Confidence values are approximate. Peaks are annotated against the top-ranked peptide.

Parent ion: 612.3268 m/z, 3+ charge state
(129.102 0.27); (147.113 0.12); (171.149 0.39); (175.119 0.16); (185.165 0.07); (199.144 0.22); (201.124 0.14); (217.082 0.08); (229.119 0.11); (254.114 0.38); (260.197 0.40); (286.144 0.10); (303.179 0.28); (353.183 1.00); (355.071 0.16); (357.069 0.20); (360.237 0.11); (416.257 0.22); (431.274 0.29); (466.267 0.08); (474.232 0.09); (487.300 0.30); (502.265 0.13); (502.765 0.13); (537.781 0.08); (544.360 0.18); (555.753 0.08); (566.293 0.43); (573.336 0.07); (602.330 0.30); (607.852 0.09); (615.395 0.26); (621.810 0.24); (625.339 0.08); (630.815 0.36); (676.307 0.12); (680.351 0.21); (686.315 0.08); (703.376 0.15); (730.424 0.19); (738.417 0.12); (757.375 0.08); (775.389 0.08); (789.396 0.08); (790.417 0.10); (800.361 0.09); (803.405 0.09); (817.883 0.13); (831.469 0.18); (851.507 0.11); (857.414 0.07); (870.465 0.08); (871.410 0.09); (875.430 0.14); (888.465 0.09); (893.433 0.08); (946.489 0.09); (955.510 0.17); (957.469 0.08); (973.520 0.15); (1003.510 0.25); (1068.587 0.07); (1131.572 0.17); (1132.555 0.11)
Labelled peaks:
- y(1) +R, 175.119
- y(4) +SPD, 474.232
- y(6) +PD, 686.315
- y(7) +N, 800.361
- y(8) +A, 871.410
- b(6), 625.339
- b(7) +I, 738.417
- b(8) +L, 851.507
Ranked matches: {"DVKPANILIANPDSPDR": "90%"}
PTMs: none
Molecular formula: C79H131N23O27
Monoisotopic mass: 1833.9585 Da
Precursor mass error: +0.1 ppm
Matched intensity: 8%
Bond coverage: 8 of 16
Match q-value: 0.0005
Source protein: Serine/threonine-protein kinase PknF (pknF, P9WI75)
Location: 137-153
Probable co-eluting peptide: KVVVTKDETTIVEGAGDTDAIAGR (4+, m/z 612.08): y(3) 303.179, y(5) 487.300, y(6) 602.330, y(7) 703.376, y(9) 875.430

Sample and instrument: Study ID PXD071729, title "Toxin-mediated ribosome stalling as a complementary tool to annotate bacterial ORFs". The origin of the sample is Mycobacterium tuberculosis H37Rv. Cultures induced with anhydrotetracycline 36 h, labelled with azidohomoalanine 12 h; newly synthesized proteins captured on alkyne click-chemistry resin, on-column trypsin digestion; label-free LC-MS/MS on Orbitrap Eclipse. For digestion, trypsin was used. Spectrometer: Orbitrap Eclipse.